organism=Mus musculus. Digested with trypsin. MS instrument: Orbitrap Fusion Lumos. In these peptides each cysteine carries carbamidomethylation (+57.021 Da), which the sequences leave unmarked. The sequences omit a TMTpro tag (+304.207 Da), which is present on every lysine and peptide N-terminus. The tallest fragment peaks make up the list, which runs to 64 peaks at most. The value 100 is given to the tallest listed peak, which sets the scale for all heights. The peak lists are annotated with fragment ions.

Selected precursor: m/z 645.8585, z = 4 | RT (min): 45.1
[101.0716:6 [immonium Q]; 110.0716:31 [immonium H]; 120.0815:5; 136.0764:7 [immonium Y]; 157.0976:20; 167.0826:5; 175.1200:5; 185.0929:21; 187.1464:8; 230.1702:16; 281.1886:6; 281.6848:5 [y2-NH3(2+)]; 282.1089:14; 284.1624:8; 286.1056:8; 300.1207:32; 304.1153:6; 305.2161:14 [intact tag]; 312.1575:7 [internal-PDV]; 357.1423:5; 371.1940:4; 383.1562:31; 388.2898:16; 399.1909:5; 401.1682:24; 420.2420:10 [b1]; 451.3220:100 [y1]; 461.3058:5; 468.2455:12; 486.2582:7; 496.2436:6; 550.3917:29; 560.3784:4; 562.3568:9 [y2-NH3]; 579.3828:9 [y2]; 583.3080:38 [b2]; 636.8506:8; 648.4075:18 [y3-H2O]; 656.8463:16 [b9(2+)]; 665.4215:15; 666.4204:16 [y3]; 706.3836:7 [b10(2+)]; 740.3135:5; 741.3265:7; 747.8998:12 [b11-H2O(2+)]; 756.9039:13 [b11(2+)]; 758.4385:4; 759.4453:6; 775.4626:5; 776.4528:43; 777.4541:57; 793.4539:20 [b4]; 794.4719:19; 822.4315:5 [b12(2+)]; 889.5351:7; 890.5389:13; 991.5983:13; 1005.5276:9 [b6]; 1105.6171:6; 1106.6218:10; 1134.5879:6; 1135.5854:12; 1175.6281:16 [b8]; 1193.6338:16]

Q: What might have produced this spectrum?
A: DYPLPDVAHVTMLSASQK (0.99)

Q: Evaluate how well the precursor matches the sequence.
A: The theoretical m/z is 645.8551, which gives an error of +5.2 ppm.

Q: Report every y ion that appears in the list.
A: y1, y2 and y3.

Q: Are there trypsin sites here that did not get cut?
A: Zero.

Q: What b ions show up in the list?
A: b1, b2, b4, b6, b8, b9, b10, b11 and b12.